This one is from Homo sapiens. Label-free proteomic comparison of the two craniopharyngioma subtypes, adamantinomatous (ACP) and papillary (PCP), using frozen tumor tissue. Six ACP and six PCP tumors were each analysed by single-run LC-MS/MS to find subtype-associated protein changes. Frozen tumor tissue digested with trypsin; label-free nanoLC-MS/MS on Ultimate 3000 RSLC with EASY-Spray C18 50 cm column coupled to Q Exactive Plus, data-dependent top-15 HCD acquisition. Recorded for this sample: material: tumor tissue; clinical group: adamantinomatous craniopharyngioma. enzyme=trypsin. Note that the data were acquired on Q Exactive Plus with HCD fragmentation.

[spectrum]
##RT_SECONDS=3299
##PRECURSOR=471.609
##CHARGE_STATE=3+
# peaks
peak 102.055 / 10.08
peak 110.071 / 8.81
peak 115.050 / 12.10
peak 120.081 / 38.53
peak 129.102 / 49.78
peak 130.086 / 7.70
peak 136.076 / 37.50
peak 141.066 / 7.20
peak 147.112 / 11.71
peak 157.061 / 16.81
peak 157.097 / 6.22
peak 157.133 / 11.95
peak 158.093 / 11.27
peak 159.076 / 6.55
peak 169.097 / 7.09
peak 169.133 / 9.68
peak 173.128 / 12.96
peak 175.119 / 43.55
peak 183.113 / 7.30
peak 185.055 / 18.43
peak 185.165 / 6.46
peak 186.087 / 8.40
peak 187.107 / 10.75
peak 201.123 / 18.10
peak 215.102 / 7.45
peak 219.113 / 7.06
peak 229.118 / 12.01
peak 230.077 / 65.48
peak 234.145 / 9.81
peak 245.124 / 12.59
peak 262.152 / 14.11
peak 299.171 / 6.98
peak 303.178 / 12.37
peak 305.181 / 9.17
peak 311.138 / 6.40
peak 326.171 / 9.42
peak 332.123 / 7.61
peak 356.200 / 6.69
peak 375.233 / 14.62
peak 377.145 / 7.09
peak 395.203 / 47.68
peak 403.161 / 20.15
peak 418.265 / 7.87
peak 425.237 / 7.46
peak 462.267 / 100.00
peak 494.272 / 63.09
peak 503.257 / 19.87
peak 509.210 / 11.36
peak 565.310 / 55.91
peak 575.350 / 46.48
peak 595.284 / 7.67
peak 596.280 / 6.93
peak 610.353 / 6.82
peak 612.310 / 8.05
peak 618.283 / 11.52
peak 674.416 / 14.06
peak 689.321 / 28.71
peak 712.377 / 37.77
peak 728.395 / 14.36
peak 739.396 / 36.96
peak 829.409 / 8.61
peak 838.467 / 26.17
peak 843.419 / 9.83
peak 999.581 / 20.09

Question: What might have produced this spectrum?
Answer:
- VGEKPVEVISLSR [very high]

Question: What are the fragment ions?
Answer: 102.055 -> imm E | 129.102 -> a2 | 157.097 -> b2 | 158.093 -> y1-NH3 | 175.119 -> y1 | 245.124 -> y2-NH3 | 262.152 -> y2 | 326.171 -> PVE internal | 375.233 -> y3 | 425.237 -> PVEV internal | 462.267 -> y4 | 575.350 -> y5 | 610.353 -> b6 | 674.416 -> y6 | 739.396 -> b7 | 838.467 -> b8 | 999.581 -> y9

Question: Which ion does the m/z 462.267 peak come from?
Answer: Ion: y4. m/z: 462.267. Corresponds to the last 4 residues (SLSR), charge 1+.